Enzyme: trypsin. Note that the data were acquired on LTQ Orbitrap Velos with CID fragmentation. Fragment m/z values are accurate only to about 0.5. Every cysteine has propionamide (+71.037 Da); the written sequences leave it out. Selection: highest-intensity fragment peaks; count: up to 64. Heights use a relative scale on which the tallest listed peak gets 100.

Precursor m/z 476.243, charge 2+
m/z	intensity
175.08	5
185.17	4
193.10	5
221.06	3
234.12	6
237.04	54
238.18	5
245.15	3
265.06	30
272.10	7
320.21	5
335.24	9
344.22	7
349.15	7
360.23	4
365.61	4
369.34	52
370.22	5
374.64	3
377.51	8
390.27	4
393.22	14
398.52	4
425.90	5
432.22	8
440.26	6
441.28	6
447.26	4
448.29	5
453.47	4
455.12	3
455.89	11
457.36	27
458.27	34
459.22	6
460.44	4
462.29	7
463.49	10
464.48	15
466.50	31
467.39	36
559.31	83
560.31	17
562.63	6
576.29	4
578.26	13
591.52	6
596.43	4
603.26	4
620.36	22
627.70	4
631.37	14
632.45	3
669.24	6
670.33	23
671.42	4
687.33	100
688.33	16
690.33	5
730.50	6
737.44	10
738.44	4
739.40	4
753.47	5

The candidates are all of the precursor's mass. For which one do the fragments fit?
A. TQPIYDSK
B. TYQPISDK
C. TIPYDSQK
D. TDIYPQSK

Result: B, TYQPISDK. Matching the b and y ions to the spectrum gives 5 for A, 10 for B, 4 for C and 3 for D.

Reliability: 99%
Peak annotations:
- a2, 237.04
- y2-NH3, 245.15
- b2, 265.06
- y6-H2O^2+, 335.24
- y3, 349.15
- b3, 393.22
- y4, 462.29
- precursor-H2O^2+, 467.39
- y5, 559.31
- y5 M+1, 560.31
- b5, 603.26
- y6-NH3, 670.33
- y6-NH3 M+1, 671.42
- y6, 687.33
- y6 M+1, 688.33
- b6, 690.33